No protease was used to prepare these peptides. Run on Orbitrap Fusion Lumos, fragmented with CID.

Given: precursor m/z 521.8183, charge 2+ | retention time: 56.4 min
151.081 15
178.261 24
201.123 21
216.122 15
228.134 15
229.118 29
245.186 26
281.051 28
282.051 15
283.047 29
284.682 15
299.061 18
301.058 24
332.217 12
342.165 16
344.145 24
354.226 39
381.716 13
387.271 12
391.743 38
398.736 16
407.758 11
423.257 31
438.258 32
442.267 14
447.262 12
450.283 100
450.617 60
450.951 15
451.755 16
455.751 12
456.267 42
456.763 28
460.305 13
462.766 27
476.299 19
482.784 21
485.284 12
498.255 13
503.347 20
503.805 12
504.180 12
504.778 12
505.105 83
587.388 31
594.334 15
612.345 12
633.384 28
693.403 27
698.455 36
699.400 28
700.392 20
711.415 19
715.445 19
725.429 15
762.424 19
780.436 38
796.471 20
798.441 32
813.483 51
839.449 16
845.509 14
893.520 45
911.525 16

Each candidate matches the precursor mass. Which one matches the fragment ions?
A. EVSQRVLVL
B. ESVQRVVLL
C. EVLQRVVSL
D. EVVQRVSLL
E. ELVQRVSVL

Option D. b and y ion matches: 4 for A, 4 for B, 5 for C, 11 for D and 3 for E.

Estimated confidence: 99%
Fragment assignments: {"y2": 245.186, "y3": 332.217, "y5": 587.388, "y6": 715.445, "y7++": 407.758, "b2": 229.118, "b5": 612.345, "b6": 711.415, "b7": 798.441, "b8": 911.525, "b8++": 456.267, "b5-H2O": 594.334, "b6-H2O": 693.403, "b7-H2O": 780.436, "b8-H2O": 893.520, "b8-H2O++": 447.262, "a2": 201.123}
Likely co-fragmented peptide: VEDPTIVRI, charge 2, m/z 521.30; its peaks: b3 344.145, y3 387.271, y6 698.455, y7 813.483